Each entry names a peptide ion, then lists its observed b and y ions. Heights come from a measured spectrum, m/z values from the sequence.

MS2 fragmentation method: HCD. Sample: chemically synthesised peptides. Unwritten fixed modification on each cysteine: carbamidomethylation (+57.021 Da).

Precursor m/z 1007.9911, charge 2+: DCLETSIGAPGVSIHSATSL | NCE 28
110.071|0.060 <imm H>
276.065|0.292 <b_2>
389.149|0.214 <b_3>
518.192|0.211 <b_4>
615.310|0.218 <y_6>
619.239|0.102 <b_5>
728.394|0.060 <y_7>
749.399|0.086 <y_16^2>
815.426|0.156 <y_8>
947.414|0.073 <b_9>
1068.568|1.000 <y_11>
1139.605|0.154 <y_12>
1196.627|0.549 <y_13>
1309.711|0.079 <y_14>
1396.743|0.075 <y_15>

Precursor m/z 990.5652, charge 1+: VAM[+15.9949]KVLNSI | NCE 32
171.113|0.141 <b_2>
318.148|0.576 <b_3>
446.243|0.618 <b_4>
545.312|1.000 <b_5>
658.396|0.461 <b_6>
673.424|0.184 <y_6>
772.439|0.126 <b_7>
859.471|0.115 <b_8>

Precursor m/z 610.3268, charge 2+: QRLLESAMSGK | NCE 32
147.113|0.722 <y_1>
204.134|0.865 <y_2>
285.167|0.115 <b_2>
291.166|1.000 <y_3>
364.208|0.094 <b_6^2>
398.251|0.038 <b_3>
399.727|0.053 <b_7^2>
422.207|0.275 <y_4>
493.244|0.067 <y_5>
511.335|0.052 <b_4>
580.276|0.172 <y_6>
640.378|0.289 <b_5>
709.319|0.073 <y_7>
727.410|0.146 <b_6>
798.447|0.752 <b_7>
929.487|0.600 <b_8>
935.487|0.105 <y_9>
1016.519|0.346 <b_9>
1073.541|0.335 <b_10>

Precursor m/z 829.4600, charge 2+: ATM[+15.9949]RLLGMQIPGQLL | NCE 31
132.102|0.070 <y_1>
245.186|0.087 <y_2>
373.245|0.031 <y_3>
476.229|0.021 <b_4>
509.762|0.131 <b_9^2>
527.319|1.000 <y_5>
566.304|0.028 <b_10^2>
589.313|0.036 <b_5>
640.403|0.059 <y_6>
643.341|0.032 <b_12^2>
702.397|0.146 <b_6>
707.371|0.043 <b_13^2>
759.418|0.036 <b_7>
763.913|0.062 <b_14^2>
890.459|0.100 <b_8>
1018.517|0.186 <b_9>
1131.601|0.935 <b_10>
1285.676|0.031 <b_12>
1413.734|0.027 <b_13>

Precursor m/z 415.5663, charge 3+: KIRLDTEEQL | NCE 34
132.102|1.000 <y_1>
242.186|0.033 <b_2>
260.160|0.018 <y_2>
313.703|0.075 <b_5^2>
364.227|0.217 <b_6^2>
398.287|0.076 <b_3>
428.748|0.638 <b_7^2>
493.269|0.559 <b_8^2>
511.371|0.041 <b_4>
557.299|0.071 <b_9^2>
626.398|0.253 <b_5>
727.446|0.081 <b_6>
856.489|0.310 <b_7>
985.531|0.141 <b_8>

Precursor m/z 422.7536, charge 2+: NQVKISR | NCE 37
175.119|0.424 <y_1>
243.109|0.551 <b_2>
252.169|0.062 <y_4^2>
262.151|0.422 <y_2>
342.177|0.079 <b_3>
375.235|0.837 <y_3>
503.330|1.000 <y_4>
602.398|0.982 <y_5>
730.457|0.056 <y_6>

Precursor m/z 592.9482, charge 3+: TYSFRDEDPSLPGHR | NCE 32
175.119|0.177 <y_1>
233.630|0.234 <y_4^2>
265.118|0.104 <b_2>
312.178|0.039 <y_2>
369.199|0.083 <y_3>
382.214|0.113 <y_7^2>
466.252|1.000 <y_4>
561.762|0.039 <y_10^2>
666.368|0.156 <y_6>
713.347|0.058 <y_12^2>
756.863|0.561 <y_13^2>
763.421|0.184 <y_7>
838.395|0.081 <y_14^2>
1014.416|0.256 <b_8>
1198.501|0.112 <b_10>

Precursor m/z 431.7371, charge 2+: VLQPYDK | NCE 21
147.113|0.066 <y_1>
213.160|0.722 <b_2>
262.140|0.085 <y_2>
325.661|0.072 <y_5^2>
341.218|0.267 <b_3>
382.203|0.091 <y_6^2>
425.203|0.041 <y_3>
522.256|1.000 <y_4>
650.314|0.854 <y_5>
763.398|0.308 <y_6>

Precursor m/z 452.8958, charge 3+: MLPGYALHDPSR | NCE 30
175.119|0.086 <y_1>
245.132|0.143 <b_2>
306.148|0.138 <y_5^2>
342.185|0.028 <b_3>
359.204|1.000 <y_3>
362.690|0.058 <y_6^2>
398.209|0.097 <y_7^2>
479.741|0.127 <y_8^2>
508.251|0.356 <y_9^2>
548.268|0.021 <b_10^2>
556.778|0.717 <y_10^2>
611.290|0.360 <y_5>
613.320|0.013 <y_11^2>
724.374|0.175 <y_6>
795.411|0.154 <y_7>
958.474|0.048 <y_8>
1015.496|0.102 <y_9>

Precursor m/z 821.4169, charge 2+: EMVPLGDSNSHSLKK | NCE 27
261.090|0.304 <b_2>
275.208|0.032 <y_2>
360.159|0.043 <b_3>
475.324|0.032 <y_4>
593.315|0.029 <y_11^2>
641.841|1.000 <y_12^2>
691.375|0.165 <y_13^2>
900.490|0.047 <y_8>
1072.538|0.133 <y_10>
1185.622|0.043 <y_11>
1282.675|0.472 <y_12>

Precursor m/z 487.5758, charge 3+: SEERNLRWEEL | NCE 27
132.102|0.210 <y_1>
217.082|0.039 <b_2>
443.230|0.058 <b_7^2>
536.270|0.037 <b_8^2>
600.791|0.435 <b_9^2>
622.823|0.078 <y_9^2>
665.313|1.000 <b_10^2>
687.344|0.024 <y_10^2>

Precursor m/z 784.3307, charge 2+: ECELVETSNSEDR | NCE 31
175.119|0.176 <y_1>
290.081|0.186 <b_2>
290.146|0.041 <y_2>
419.123|0.337 <b_3>
506.221|0.065 <y_4>
532.207|0.152 <b_4>
620.263|0.076 <y_5>
707.295|0.213 <y_6>
808.343|0.456 <y_7>
937.386|1.000 <y_8>
1036.454|0.626 <y_9>
1149.538|0.236 <y_10>
1278.581|0.236 <y_11>

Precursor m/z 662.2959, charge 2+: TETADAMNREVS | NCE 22
205.118|0.084 <y_2>
231.098|0.444 <b_2>
332.145|0.174 <b_3>
403.182|0.067 <b_4>
490.262|0.059 <y_4>
518.209|0.076 <b_5>
547.251|0.173 <y_10^2>
560.240|0.885 <b_10^2>
589.246|0.087 <b_6>
604.305|0.189 <y_5>
609.775|1.000 <b_11^2>
720.287|0.077 <b_7>
735.345|0.204 <y_6>
806.383|0.167 <y_7>
921.409|0.310 <y_8>
992.447|0.216 <y_9>
1093.494|0.484 <y_10>
1119.474|0.301 <b_10>

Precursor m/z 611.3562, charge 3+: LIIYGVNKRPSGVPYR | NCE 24
175.119|0.019 <y_1>
227.175|0.287 <b_2>
340.259|0.089 <b_3>
466.259|0.013 <y_8^2>
503.323|0.013 <b_4>
529.329|0.031 <b_9^2>
530.307|0.020 <y_9^2>
587.328|0.046 <y_10^2>
636.862|0.053 <y_11^2>
665.373|0.365 <y_12^2>
699.417|0.005 <b_13^2>
746.905|0.682 <y_13^2>
775.410|0.033 <y_7>
803.447|1.000 <y_14^2>
829.475|0.014 <b_15^2>
859.989|0.034 <y_15^2>